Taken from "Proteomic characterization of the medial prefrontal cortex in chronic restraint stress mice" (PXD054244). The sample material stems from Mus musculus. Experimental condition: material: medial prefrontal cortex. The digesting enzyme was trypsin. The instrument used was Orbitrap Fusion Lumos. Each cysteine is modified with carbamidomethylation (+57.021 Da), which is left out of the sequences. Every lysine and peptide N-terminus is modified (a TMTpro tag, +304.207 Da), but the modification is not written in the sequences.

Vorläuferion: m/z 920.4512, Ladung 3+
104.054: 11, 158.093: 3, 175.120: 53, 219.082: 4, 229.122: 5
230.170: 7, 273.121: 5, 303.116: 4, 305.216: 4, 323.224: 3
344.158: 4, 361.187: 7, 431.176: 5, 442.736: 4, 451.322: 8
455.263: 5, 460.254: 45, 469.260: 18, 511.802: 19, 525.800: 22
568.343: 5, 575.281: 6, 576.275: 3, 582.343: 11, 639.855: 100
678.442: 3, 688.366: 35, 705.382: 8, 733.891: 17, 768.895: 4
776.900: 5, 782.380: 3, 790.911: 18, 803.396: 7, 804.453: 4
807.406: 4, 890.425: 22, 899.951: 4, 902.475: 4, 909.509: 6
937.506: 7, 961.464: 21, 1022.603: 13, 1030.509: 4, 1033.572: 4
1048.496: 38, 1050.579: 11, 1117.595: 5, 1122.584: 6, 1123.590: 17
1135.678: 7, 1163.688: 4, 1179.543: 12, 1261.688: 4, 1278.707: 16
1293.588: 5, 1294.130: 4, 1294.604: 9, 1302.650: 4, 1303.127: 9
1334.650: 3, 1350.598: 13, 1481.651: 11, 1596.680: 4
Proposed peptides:
  RSQSSSLLDMGNMSASDLDVADR [99%]
Modifications: only the fixed ones | Calculated mass: 2758.3186 Da | Error: +4.8 ppm | Explained intensity: 80% | Protein match: Exocyst complex component 1 (Exoc1, Q8R3S6) | Organism: Mus musculus | Measured neutral mass: 2758.332 Da | Stretches of unproven order: R1-S6, A21-D22
Peak identities:
| m/z | ion |
|---|---|
| 175.12 | y_1 |
| 361.19 | y_3 |
| 460.25 | y_4 |
| 575.28 | y_5 |
| 688.37 | y_6 |
| 803.40 | y_7 |
| 890.43 | y_8 |
| 961.46 | y_9 |
| 1048.50 | y_10 |
| 1179.54 | y_11 |
| 1293.59 | y_12 |
| 1350.60 | y_13 |
| 1481.65 | y_14 |
| 1596.68 | y_15 |
| 937.51 | b_6 |
| 469.26 | b_6++ |
| 1050.58 | b_7 |
| 525.80 | b_7++ |
| 1163.69 | b_8 |
| 582.34 | b_8++ |
| 1278.71 | b_9 |
| 639.86 | b_9++ |
| 705.38 | b_10++ |
| 733.89 | b_11++ |
| 790.91 | b_12++ |
| 899.95 | b_14++ |
| 158.09 | y_1-NH3 |
| 273.12 | y_2-NH3 |
| 344.16 | y_3-NH3 |
| 1033.57 | b_7-NH3 |
| 1261.69 | b_9-NH3 |
| 909.51 | a_6 |
| 1022.60 | a_7 |
| 1135.68 | a_8 |
| 219.08 | internal MS |
| 229.12 | internal LD |
| 303.12 | internal MGN |
| 104.05 | immonium M |
| 305.22 | whole tag |